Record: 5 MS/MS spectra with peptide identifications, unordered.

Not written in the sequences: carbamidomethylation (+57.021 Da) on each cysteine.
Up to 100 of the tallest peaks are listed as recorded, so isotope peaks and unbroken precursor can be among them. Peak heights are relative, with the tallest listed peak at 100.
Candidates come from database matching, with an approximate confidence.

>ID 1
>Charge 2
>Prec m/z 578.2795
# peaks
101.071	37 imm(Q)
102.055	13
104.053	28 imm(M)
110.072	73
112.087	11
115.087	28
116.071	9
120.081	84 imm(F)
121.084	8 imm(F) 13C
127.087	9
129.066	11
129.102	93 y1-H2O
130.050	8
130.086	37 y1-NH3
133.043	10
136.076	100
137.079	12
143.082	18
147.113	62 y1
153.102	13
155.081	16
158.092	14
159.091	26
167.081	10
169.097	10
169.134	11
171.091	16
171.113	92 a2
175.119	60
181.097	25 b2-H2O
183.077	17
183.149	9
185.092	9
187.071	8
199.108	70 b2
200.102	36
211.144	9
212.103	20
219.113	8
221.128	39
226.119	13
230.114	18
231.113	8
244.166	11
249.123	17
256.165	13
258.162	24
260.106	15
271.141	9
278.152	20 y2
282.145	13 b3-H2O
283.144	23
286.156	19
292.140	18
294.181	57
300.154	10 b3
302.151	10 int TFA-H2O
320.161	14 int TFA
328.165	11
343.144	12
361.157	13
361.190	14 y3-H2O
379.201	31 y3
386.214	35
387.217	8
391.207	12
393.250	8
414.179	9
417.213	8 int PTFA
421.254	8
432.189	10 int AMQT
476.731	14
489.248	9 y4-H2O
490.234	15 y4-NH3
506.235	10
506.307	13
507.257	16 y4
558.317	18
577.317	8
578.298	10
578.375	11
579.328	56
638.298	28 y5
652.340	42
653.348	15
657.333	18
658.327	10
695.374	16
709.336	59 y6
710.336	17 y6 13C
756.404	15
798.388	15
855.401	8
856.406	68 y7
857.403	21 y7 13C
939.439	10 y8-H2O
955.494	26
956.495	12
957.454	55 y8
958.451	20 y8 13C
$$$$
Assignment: TPTFAMQTMK
Estimated probability: 0.99
Next best: none in contention
Modified residues: none; Molecular formula: C50H82N12O15S2; Protein match: Translocation complex component (NCU00169, Q7RXN9)

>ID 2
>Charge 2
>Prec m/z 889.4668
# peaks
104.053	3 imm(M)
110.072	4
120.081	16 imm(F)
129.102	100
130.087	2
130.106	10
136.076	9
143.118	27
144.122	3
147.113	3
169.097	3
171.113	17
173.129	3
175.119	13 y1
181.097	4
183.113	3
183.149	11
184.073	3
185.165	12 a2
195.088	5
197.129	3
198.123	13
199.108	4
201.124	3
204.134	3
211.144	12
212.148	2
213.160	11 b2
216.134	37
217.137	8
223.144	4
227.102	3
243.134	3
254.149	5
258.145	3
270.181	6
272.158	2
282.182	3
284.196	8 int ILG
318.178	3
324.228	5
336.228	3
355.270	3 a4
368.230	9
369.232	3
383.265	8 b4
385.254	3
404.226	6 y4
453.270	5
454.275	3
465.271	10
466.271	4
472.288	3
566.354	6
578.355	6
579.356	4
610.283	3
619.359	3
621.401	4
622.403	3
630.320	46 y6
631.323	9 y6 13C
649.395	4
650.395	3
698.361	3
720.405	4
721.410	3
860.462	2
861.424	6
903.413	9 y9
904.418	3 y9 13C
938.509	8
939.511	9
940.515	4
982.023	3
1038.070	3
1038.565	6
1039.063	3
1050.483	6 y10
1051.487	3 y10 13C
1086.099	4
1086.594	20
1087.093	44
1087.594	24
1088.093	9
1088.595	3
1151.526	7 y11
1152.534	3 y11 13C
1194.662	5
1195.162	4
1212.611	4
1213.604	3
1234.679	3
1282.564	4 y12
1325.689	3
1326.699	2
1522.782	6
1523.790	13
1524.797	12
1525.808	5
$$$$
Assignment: VILGLMTFGTDPETGAR
Estimated probability: 0.99
Next best: none in contention
Modified residues: none; Molecular formula: C78H128N20O25S; Protein match: Aflatoxin B1 aldehyde reductase member 2 (NCU07240, V5ILS1)

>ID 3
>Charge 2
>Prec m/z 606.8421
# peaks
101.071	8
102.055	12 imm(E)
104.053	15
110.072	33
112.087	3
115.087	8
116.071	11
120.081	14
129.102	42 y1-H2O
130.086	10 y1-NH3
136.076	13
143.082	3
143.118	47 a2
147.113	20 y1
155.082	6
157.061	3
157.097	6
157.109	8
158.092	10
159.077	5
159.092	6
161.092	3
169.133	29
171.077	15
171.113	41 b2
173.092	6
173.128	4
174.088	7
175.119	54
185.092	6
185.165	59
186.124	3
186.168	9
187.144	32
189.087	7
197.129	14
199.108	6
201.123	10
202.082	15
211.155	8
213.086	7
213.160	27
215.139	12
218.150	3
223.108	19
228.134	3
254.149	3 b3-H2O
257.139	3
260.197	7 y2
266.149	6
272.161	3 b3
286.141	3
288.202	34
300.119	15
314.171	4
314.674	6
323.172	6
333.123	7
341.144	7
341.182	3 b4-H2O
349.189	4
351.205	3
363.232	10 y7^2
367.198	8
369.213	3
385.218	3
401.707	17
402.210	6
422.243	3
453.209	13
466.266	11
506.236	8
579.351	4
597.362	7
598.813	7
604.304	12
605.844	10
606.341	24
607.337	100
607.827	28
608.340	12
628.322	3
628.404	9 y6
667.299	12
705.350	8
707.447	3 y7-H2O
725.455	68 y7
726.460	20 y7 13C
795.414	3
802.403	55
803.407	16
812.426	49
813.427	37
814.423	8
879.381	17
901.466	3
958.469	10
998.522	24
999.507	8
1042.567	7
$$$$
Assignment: AVTSEPPATVIK
Estimated probability: 0.99
Next best: none in contention
Modified residues: none; Molecular formula: C54H93N13O18; Protein match: Transcription elongation factor (NCU02563, Q7SHQ2)

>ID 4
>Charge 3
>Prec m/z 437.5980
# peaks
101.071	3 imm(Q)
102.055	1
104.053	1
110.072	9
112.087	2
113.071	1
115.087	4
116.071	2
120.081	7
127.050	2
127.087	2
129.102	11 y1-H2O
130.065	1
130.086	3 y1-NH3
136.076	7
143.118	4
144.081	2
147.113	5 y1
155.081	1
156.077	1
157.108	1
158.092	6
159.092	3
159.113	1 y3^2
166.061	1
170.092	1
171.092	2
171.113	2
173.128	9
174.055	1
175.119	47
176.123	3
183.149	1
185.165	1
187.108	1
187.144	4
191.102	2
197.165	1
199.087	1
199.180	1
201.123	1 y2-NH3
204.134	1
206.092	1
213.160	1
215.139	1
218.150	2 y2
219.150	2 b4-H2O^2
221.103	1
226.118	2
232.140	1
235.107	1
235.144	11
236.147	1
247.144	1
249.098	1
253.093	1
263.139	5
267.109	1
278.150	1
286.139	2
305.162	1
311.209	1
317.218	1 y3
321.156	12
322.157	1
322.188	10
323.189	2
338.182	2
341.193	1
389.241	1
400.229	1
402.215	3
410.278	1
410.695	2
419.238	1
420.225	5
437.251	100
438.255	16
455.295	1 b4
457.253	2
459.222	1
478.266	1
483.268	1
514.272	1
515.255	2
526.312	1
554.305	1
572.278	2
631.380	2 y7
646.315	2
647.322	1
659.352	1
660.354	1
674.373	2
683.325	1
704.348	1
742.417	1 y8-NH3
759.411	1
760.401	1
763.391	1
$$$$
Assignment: KVLNPQGSGIVAK
Estimated probability: 0.90
Next best: none in contention
Modified residues: none; Molecular formula: C58H103N17O17; Protein match: Nucleolar protein 16 (nop-16, Q7S0I1)

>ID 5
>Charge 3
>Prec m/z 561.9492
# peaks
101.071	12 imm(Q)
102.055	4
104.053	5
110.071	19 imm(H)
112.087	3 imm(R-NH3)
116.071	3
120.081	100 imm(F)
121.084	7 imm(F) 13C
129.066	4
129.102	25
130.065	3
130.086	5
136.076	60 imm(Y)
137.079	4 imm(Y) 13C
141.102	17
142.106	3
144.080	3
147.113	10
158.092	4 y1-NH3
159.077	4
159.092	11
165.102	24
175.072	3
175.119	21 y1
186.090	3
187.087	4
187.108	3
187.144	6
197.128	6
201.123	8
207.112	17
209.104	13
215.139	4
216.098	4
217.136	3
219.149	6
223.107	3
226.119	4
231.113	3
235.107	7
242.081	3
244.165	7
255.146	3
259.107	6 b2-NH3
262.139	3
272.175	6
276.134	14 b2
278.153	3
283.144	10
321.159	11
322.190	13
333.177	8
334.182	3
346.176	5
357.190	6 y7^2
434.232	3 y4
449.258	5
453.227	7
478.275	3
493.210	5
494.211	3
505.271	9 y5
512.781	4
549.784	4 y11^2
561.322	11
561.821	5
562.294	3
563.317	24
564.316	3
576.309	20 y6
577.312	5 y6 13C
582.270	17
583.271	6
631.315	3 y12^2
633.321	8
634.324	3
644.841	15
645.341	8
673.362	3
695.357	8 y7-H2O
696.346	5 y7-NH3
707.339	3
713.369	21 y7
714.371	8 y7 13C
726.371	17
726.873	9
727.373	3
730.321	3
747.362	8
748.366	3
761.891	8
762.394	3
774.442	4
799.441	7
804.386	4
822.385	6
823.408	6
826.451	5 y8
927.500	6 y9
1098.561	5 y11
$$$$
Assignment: FQFYGNTLHAATASR
Estimated probability: 0.99
Next best: none in contention
Modified residues: none; Molecular formula: C76H110N22O22; Protein match: DNA-binding protein cre-1 (cre-1, O59958)

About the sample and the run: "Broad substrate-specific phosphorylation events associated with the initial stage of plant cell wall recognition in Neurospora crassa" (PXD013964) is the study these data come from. Source organism: Neurospora crassa. Sample conditions: strain: FGSC 2489; genotype: wild type; medium: Vogel's salts, pre-grown on 2% sucrose; treatment: glucomannodextrins; dose: 2 mM; time: 2 minute. Digest: trypsin. The data come from Q Exactive.